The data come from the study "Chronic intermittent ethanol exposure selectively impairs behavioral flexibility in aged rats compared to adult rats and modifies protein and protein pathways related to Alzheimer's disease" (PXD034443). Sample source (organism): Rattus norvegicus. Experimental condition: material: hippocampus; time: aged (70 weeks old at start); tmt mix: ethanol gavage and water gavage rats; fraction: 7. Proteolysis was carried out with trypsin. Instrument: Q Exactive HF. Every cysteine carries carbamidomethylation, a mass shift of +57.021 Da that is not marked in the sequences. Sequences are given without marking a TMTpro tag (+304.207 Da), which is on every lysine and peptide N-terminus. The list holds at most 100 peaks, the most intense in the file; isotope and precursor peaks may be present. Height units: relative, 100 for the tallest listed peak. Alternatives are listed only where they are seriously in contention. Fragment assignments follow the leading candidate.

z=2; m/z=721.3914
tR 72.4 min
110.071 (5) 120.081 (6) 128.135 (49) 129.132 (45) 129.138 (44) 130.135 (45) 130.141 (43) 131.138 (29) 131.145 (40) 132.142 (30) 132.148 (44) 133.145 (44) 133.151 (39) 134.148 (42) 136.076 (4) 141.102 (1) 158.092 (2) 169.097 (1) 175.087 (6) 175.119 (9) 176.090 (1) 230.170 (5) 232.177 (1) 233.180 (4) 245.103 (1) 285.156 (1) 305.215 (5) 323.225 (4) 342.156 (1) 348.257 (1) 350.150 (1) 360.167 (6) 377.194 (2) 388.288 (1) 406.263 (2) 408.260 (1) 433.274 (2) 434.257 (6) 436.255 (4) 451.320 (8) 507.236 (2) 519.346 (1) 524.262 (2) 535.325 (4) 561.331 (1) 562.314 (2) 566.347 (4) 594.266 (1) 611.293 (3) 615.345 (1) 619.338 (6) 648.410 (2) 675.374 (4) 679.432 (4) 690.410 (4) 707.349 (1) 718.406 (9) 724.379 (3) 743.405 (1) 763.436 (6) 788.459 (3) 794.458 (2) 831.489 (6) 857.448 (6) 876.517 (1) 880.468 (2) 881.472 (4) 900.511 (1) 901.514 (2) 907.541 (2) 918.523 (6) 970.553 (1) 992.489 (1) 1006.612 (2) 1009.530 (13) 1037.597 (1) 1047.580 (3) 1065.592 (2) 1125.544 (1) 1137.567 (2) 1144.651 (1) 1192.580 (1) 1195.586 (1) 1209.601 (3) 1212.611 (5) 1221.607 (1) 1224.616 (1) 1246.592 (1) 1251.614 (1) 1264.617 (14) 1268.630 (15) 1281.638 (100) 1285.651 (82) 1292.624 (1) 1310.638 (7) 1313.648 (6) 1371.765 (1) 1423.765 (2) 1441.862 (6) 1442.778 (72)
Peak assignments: 175.12 = y1 +R; 377.19 = y2 +W[Oxidation]; 524.26 = y3 +F; 611.29 = y4 +S; 724.38 = y5 +L; 880.47 = y7 +GV; 434.26 = b1 +E; 562.31 = b2 +Q; 619.34 = b3 +G; 718.41 = b4 +V; 831.49 = b5 +L; 918.52 = b6 +S; 1065.59 = b7 +F; 158.09 = y1-NH3; 360.17 = y2-NH3; 507.24 = y3-NH3; 594.27 = y4-NH3; 707.35 = y5-NH3; 900.51 = b6-H2O; 1047.58 = b7-H2O; 406.26 = a1; 690.41 = a4; 1037.60 = a7; 120.08 = immonium F; 305.22 = tag ion; 128.14 = tag reporter; 129.13 = tag reporter; 129.14 = tag reporter; 130.14 = tag reporter; 130.14 = tag reporter; 131.14 = tag reporter; 131.15 = tag reporter; 132.14 = tag reporter; 132.15 = tag reporter; 133.15 = tag reporter; 133.15 = tag reporter; 134.15 = tag reporter
Candidates:
1. EQGVLSFW[Oxidation]R (90%)
PTMs: oxidation on W8
Chemical formula: C60[13C]7H101N15[15N]2O18
Calculated monoisotopic mass: 1440.7686 Da
Matched intensity: 57%
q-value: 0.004
Neutral mass: 1440.768 Da